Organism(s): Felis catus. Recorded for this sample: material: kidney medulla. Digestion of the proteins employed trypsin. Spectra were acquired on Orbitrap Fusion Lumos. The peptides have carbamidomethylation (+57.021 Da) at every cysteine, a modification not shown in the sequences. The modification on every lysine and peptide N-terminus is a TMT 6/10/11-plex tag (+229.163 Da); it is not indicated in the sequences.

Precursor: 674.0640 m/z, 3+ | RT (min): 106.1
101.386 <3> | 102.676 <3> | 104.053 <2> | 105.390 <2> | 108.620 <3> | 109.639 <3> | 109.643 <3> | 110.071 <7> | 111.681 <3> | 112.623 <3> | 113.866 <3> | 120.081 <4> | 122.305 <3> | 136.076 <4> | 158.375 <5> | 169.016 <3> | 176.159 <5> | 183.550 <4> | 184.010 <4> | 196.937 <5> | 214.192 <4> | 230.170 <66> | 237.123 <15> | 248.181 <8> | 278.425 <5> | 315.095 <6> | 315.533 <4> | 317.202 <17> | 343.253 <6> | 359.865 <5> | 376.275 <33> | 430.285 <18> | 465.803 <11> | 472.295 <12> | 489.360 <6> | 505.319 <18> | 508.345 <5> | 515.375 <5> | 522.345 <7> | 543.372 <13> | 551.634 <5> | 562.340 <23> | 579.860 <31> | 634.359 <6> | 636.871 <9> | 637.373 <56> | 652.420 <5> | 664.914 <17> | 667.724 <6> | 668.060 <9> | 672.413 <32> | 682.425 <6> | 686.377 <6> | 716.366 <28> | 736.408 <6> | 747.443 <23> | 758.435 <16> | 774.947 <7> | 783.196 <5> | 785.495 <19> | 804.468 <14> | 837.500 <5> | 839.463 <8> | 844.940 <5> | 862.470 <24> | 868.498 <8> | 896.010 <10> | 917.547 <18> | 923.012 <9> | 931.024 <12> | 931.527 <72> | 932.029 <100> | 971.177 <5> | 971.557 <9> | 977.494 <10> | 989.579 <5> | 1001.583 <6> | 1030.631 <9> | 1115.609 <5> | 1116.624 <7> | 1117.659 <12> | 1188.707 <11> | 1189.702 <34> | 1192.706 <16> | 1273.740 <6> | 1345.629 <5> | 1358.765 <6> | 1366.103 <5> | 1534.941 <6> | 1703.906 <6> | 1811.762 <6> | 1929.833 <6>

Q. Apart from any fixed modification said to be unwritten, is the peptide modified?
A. Negative.

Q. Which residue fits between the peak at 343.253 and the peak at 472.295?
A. The difference is 129.042, which corresponds to glutamate (E), residue mass 129.043.

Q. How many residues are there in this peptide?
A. It contains 11 residues.

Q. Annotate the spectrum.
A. tag ion (230.17), b7^2+ (637.37), y1 (376.28), b6^2+ (579.86), y5 (862.47), y4 (747.44), y2 (505.32), b9^2+ (758.44), b2 (472.30), b4^2+ (465.80), y6 (977.49), prec-H2O^3+ (668.06), y10^2+ (839.46), b5^2+ (522.35), y9^2+ (774.95), y3 (634.36), b7 (1273.74), b1 (343.25)

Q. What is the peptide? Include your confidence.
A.
1. LEKTIDDLEEK	confident

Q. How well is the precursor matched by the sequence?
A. Taking 674.0642 as the calculated m/z, the error equals -0.3 ppm.

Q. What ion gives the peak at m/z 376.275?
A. m/z 376.275, ion y1, the last residue (K), charge 1+.